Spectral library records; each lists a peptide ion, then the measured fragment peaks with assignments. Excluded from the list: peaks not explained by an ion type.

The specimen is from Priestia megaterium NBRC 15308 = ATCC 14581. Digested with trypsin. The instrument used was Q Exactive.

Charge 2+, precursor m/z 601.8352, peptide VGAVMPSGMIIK
84.081 6 K-NH3 immonium
86.097 10 L/I immonium
101.071 2 internal-GA-CO
104.053 11 M immonium
129.066 3 internal-GA
129.102 12 a2+
130.086 5 y1-NH3+
143.118 16 internal-AV-CO
147.113 7 y1+
157.097 68 b2+
167.081 3 internal-PS-H2O
171.113 5 internal-AV
185.093 2 internal-PS
189.069 1 internal-GM
200.139 6 a3+
203.121 10 internal-VM-CO
224.103 4 internal-PSG-H2O
228.134 100 b3+
231.116 6 internal-VM
242.113 8 internal-PSG
299.208 23 a4+
327.203 7 b4+
359.175 12 internal-GAVM
373.154 18 internal-MPSG
373.280 3 y3+
389.184 2 internal-SGMI
430.250 1 a5+
458.243 7 b5+
486.238 17 internal-PSGMI
561.344 3 y5+
599.325 5 internal-PSGMII
648.373 3 y6+
745.427 34 y7+
876.467 6 y8+
Conf.: near certain

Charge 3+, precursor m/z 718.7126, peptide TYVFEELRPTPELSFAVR
157.108 1 y1-H2O+
158.092 2 y1-NH3+
171.113 2 internal-AV
175.119 14 y1+
199.108 2 internal-PT
219.113 2 internal-FA
219.149 5 internal-VF-CO
227.102 3 internal-PE
237.123 100 a2+
247.144 3 internal-VF
249.123 3 internal-FE-CO
257.161 2 y2-NH3+
265.118 37 b2+
270.192 2 internal-LR
277.118 6 internal-FE
306.144 1 internal-SFA
328.198 1 y3-NH3+
340.186 2 internal-PEL
345.223 2 y3+
364.189 5 b3+
399.235 2 internal-ELR
406.161 4 internal-FEE
492.292 2 y4+
505.230 1 internal-VFEE
528.279 2 internal-EELR
579.325 5 y5+
692.409 10 y6+
821.452 1 y7+
918.503 14 y8+
1098.591 3 y10-H2O+
1099.571 4 y10-NH3+
1116.604 42 y10+
1255.675 5 y11-NH3+
1272.706 5 y11+
1385.791 40 y12+
1496.819 4 y13-H2O+
1514.829 17 y13+
1625.856 5 y14-H2O+
1643.875 21 y14+
1772.925 4 y15-H2O+
1790.942 68 y15+
1872.001 5 y16-H2O+
1890.010 71 y16+
2053.078 2 y17+
Conf.: near certain

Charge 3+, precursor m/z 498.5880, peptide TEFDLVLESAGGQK
115.050 10 internal-GG
120.081 31 F immonium
129.066 8 internal-AG
129.102 45 y1-H2O+
130.086 14 y1-NH3+
131.082 10 internal-SA-CO
147.113 21 y1+
159.076 10 internal-SA
185.165 13 internal-LV-CO
186.088 11 internal-GQ
201.123 16 internal-DL-CO
203.102 33 a2+
213.086 15 b2-H2O+
213.160 7 internal-LV
215.139 31 internal-LE-CO
229.118 13 internal-DL
231.096 47 b2+
235.107 6 internal-FD-CO
243.109 13 internal-GGQ
243.134 18 internal-LE
257.161 7 y2-H2O+
258.145 21 y2-NH3+
263.102 24 internal-FD
275.171 10 y2+
312.154 12 internal-LES-H2O
314.145 6 internal-AGGQ
330.165 12 internal-LES
332.193 18 y3+
372.187 9 y4-NH3+
376.187 18 internal-FDL
378.165 8 b3+
389.214 75 y4+
460.254 29 y5+
475.181 12 b4-H2O+
493.194 14 b4+
547.286 100 y6+
578.282 7 a5+
588.265 20 b5-H2O+
606.275 15 b5+
658.316 29 y7-H2O+
676.327 45 y7+
687.332 7 b6-H2O+
789.412 19 y8+
Conf.: near certain